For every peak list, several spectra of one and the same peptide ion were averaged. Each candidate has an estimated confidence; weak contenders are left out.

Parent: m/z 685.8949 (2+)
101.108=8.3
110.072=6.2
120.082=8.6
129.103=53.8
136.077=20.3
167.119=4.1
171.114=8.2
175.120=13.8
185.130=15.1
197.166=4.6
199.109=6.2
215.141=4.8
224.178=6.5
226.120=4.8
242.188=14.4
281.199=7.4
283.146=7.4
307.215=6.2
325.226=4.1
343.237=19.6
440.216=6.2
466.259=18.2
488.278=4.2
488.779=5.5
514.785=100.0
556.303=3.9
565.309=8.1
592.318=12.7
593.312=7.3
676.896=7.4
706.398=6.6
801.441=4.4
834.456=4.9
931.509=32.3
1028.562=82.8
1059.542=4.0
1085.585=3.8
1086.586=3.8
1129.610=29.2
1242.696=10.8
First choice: KLTPPQISSLMR
Estimated probability: 99%
Matched intensity: 69%
Cleavages seen: 8 of 11
Order not shown by the fragments: S8-M11
Explained peaks: 175.120 (y1) | 593.312 (y5) | 706.398 (y6) | 834.456 (y7) | 931.509 (y8) | 466.259 (y8 2+) | 1028.562 (y9) | 514.785 (y9 2+) | 1129.610 (y10) | 565.309 (y10 2+) | 1242.696 (y11) | 242.188 (b2) | 343.237 (b3) | 556.303 (y10-H2O 2+) | 224.178 (b2-H2O) | 325.226 (b3-H2O) | 101.108 (a1) | 676.896 (parent-H2O 2+) | 171.114 (int. TP-CO) | 199.109 (int. TP) | 215.141 (int. LT) | 226.120 (int. PQ)

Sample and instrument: Origin (species): Escherichia coli. Note that fragmentation was by HCD.